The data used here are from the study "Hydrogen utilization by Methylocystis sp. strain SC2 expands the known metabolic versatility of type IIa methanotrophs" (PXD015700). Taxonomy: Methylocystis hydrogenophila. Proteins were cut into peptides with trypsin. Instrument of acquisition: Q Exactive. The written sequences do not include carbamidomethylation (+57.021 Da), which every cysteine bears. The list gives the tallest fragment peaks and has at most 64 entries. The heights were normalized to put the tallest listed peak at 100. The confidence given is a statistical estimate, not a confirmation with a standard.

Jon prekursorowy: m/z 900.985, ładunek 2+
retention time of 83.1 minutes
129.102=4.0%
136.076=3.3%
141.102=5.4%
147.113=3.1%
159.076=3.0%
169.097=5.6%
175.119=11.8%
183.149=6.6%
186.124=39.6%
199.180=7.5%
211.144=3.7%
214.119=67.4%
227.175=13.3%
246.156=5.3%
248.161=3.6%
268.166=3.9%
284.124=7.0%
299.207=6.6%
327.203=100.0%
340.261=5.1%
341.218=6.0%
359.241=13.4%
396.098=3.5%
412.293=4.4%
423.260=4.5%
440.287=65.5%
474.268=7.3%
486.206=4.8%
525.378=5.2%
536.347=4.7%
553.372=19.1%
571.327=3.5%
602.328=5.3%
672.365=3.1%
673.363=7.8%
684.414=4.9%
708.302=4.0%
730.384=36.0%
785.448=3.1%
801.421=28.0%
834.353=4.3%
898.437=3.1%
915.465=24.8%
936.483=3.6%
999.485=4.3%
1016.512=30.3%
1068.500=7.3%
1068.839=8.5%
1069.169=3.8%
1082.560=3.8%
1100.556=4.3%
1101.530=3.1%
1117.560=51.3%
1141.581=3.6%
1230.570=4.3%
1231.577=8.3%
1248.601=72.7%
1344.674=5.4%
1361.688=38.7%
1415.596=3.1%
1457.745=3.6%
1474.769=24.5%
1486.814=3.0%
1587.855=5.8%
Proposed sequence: NVILIMTTNAGAQDLAR
Confidence in the match: high, 99%
PTMs: none | Elemental formula: C76H133N23O25S | Calculated monoisotopic mass: 1799.9564 Da | Intensity explained: 84% | Cleavages seen: 15 of 16 | Protein match: ATP-dependent Clp protease ATP-binding subunit ClpA (clpA, A0ABX6EH39)
Assignments: {"y1": 175.119, "y2": 246.156, "y3": 359.241, "y4": 474.268, "y5": 602.328, "y6": 673.363, "y7": 730.384, "y8": 801.421, "y9": 915.465, "y10": 1016.512, "y11": 1117.560, "y12": 1248.601, "y13": 1361.688, "y14": 1474.769, "y15": 1587.855, "b2": 214.119, "b3": 327.203, "b4": 440.287, "b5": 553.372, "b6": 684.414, "y9-NH3": 898.437, "y10-NH3": 999.485, "y12-NH3": 1231.577, "y14-NH3": 1457.745, "b4-NH3": 423.260, "b5-NH3": 536.347, "a2": 186.124, "a3": 299.207, "a4": 412.293, "a5": 525.378, "IL-CO internal": 199.180, "IL internal": 227.175, "ILI internal": 340.261}